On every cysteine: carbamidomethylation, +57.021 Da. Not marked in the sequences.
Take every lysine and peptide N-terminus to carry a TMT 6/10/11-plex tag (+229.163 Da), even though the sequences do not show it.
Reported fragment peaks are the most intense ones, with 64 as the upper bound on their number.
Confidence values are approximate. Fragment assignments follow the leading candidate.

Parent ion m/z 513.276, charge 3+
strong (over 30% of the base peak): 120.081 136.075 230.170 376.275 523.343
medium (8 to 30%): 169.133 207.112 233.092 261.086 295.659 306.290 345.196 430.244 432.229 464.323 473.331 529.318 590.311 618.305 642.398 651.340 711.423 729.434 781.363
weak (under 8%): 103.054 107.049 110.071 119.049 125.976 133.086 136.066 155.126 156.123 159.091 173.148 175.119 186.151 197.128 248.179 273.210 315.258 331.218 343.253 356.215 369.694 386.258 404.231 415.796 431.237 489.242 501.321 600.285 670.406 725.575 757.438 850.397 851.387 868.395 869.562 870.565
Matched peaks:
mz,ion
376.275,y(1)
523.343,y(2)
670.406,y(3)
757.438,y(4)
345.196,b(1)
432.229,b(2)
618.305,b(3)
781.363,b(4)
868.395,b(5)
600.285,b(3)-H2O
850.397,b(5)-H2O
404.231,a(2)
590.311,a(3)
120.081,immonium F
136.075,immonium Y
159.091,immonium W
230.170,whole tag
Proposed sequence: DSWYSFFK [confident]
Molecular formula: C70[13C]8H106N12[15N]2O18
Monoisotopic mass: 1536.8019 Da
Intensity explained: 53%
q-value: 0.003
Specificity: one end was not made by the enzyme

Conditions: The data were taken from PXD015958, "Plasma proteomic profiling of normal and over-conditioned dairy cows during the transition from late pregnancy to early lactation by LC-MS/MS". The sample derives from Bos taurus. The study asks how the plasma proteome of dairy cows changes during the transition from late pregnancy to early lactation, and whether it differs between over-conditioned (high body condition score) and normal cows. Plasma from 5 cows per group at days -49, +7 and +21 relative to calving was measured by TMT 10plex quantitative proteomics, with a pooled internal standard in each plex. Sample details: strain: Holstein; material: blood plasma. The protein sample was treated with trypsin for digestion. For these measurements the instrument was Q Exactive Plus.